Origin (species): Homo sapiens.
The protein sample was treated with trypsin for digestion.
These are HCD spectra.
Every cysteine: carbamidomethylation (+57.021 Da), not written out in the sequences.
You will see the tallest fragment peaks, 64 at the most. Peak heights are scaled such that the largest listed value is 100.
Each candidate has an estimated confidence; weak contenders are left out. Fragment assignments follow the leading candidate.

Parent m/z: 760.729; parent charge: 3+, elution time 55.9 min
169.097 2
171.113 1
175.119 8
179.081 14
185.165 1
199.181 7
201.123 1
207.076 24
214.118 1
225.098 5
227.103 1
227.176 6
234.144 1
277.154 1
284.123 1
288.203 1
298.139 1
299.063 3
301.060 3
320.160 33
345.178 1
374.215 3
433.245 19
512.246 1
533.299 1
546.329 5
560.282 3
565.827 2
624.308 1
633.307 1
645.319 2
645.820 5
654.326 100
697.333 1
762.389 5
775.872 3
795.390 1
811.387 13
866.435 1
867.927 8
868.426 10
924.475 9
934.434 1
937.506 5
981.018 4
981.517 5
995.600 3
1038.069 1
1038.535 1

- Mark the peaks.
  175.119 y1+ | 179.081 a1+ | 199.181 int LL-CO | 207.076 b1+ | 227.176 int LL | 320.160 b2+ | 374.215 y3+ | 433.245 b3+ | 512.246 int PREE | 546.329 b4+ | 560.282 y5+ | 645.319 y11-H2O++ | 645.820 y11-NH3++ | 654.326 y11++ | 697.333 y6+ | 775.872 y14++ | 811.387 y15++ | 867.927 y16++ | 868.426 y16++ isotope | 924.475 y17++ | 981.018 y18++ | 981.517 y18++ isotope

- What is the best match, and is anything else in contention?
  [Carbamyl]-YLLLLAAGDPREEVHGEAQR (very strong, 99%)

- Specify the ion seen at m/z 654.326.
  m/z 654.326 corresponds to y11++, i.e. the last 11 residues (PREEVHGEAQR), charge 2+.

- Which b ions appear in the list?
  b1, b2, b3 and b4.

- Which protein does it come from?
  Proteasome adapter and scaffold protein ECM29 (ECPAS, Q5VYK3), residues 517 to 536.